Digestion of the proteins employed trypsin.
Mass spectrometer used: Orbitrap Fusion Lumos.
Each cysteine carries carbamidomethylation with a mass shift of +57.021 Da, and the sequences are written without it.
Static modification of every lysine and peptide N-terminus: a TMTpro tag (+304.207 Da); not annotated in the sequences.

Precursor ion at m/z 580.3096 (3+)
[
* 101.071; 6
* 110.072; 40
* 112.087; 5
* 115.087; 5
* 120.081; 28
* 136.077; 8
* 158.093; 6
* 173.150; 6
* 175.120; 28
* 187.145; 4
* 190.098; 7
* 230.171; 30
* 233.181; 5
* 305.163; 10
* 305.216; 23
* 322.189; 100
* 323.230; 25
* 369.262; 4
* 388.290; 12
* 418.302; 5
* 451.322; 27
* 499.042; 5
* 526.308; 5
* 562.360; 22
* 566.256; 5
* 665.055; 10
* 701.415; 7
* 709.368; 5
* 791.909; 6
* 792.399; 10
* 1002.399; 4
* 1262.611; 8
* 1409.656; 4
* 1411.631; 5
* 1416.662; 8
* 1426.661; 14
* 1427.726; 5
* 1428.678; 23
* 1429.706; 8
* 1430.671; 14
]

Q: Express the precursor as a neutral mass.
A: Subtract 1.00728 from the m/z and multiply the result by 3: 1737.907 Da.

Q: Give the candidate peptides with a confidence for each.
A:
* KCFEEDFR: high

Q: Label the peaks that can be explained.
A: y1 at 175.120, y2 at 322.189, y4 at 566.256, y7 at 1002.399, b1^2 at 369.262, b6^2 at 709.368, y1-17 at 158.093, y2-17 at 305.163, immonium R-17 at 112.087, immonium F at 120.081, intact tag at 305.216

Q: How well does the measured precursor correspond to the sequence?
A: Calculation gives m/z 580.3075, hence an error of +3.7 ppm.

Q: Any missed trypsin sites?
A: 1 missed: after K1.

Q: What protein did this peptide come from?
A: Striatin-interacting protein 1 (Strip1, Q8C079), residues 99 to 106; number of other genes with the same peptide: 1.